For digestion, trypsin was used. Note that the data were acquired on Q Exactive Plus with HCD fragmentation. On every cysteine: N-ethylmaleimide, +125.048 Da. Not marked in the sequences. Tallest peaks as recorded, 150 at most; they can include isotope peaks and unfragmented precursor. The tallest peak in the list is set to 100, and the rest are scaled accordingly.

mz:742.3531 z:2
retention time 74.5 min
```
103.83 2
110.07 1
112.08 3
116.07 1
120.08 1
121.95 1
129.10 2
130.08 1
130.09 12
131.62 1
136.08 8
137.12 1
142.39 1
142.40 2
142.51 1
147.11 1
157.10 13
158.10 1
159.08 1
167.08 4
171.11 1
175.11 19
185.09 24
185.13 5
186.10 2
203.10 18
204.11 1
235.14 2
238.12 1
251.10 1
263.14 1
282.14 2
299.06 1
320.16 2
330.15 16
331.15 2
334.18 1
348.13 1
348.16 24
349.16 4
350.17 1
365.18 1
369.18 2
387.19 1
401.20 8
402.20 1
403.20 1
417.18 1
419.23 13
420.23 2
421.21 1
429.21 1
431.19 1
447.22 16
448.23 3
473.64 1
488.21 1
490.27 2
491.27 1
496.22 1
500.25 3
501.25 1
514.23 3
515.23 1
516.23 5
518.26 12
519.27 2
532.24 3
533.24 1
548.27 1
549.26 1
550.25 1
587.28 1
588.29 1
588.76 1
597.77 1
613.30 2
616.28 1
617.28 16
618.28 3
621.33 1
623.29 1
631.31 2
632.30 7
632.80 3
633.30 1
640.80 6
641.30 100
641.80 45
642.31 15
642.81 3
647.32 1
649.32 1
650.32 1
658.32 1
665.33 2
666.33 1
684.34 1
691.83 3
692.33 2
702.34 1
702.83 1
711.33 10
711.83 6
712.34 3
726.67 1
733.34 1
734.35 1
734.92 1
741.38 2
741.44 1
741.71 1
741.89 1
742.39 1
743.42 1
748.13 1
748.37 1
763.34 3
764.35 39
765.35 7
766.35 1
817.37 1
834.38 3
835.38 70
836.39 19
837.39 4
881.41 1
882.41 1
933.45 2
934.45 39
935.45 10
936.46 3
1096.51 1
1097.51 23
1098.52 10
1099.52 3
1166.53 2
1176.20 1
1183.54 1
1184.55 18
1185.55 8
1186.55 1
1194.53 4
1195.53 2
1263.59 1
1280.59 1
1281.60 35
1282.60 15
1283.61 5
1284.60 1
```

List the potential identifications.
TTPSYVAFTDSER(+10.01)
Confidence: high

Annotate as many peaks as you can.
185.13 y1; 401.20 y3; 516.23 y4; 617.28 y5; 764.35 y6; 835.38 y7; 934.45 y8; 1097.51 y9; 549.26 y9++; 1184.55 y10; 1281.60 y11; 641.30 y11++; 691.83 y12++; 203.10 b2; 387.19 b4; 550.25 b5; 649.32 b6; 817.37 y7-H2O; 1166.53 y10-H2O; 1263.59 y11-H2O; 632.30 y11-H2O++; 185.09 b2-H2O; 282.14 b3-H2O; 369.18 b4-H2O; 532.24 b5-H2O; 631.31 b6-H2O; 175.11 a2; 621.33 a6; 733.34 precursor-H2O++; 171.11 internal VA; 235.14 internal YV-CO; 251.10 internal SY; 263.14 internal YV; 320.16 internal AFT; 330.15 internal PSY-H2O; 334.18 internal YVA; 348.16 internal PSY; 350.17 internal SYV; 419.23 internal VAFT; 421.21 internal SYVA; 447.22 internal PSYV; 518.26 internal PSYVA; 665.33 internal PSYVAF; 120.08 imm F; 136.08 imm Y; 186.10 b2-H2O M+1; 204.11 b2 M+1; 331.15 internal PSY-H2O M+1; 349.16 internal PSY M+1; 402.20 y3 M+1; 420.23 internal VAFT M+1; 448.23 internal PSYV M+1; 519.27 internal PSYVA M+1; 533.24 b5-H2O M+1; 618.28 y5 M+1; 632.80 y11-H2O++ M+1; 633.30 y11-H2O++ M+2; 641.80 y11++ M+1; 642.31 y11++ M+2; 642.81 y11++ M+3; 650.32 b6 M+1; 666.33 internal PSYVAF M+1; 692.33 y12++ M+1; 765.35 y6 M+1; 766.35 y6 M+2; 836.39 y7 M+1; 837.39 y7 M+2; 935.45 y8 M+1; 936.46 y8 M+2; 1098.52 y9 M+1; 1099.52 y9 M+2; 1185.55 y10 M+1; 1186.55 y10 M+2; 1282.60 y11 M+1; 1283.61 y11 M+2; 1284.60 y11 M+3

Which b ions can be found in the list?
b2, b4, b5 and b6.

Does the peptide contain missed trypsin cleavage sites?
It has none.

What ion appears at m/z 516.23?
The ion y4 gives the peak at m/z 516.23; it corresponds to the last 4 residues (DSER), charge 1+.

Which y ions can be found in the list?
y1, y3, y4, y5, y6, y7, y8, y9, y10, y11 and y12.